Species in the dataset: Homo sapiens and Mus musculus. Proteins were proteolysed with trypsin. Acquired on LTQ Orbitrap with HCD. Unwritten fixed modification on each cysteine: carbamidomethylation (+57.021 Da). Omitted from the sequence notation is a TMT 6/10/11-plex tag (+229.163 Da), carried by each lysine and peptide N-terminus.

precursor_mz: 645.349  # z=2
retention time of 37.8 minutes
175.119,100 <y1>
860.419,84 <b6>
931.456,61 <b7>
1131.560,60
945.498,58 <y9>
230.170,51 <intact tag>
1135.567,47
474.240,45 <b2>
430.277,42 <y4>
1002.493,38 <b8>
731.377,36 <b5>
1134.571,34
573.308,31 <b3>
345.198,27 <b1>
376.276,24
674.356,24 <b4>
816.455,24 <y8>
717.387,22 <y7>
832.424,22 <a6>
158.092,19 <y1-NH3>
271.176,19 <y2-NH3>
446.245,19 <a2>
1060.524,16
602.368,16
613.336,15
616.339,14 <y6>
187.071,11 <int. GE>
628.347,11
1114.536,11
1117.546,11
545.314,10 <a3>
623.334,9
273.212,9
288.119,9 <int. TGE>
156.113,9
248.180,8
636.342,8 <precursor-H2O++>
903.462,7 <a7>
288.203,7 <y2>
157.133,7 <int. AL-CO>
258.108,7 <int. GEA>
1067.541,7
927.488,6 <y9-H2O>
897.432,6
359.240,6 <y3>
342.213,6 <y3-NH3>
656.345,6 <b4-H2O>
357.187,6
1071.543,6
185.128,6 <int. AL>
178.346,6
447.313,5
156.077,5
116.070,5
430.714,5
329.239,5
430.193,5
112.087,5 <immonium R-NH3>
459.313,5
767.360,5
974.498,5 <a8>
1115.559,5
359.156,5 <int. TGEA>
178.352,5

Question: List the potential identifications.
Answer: DEVTGEAALR (secure, 99%)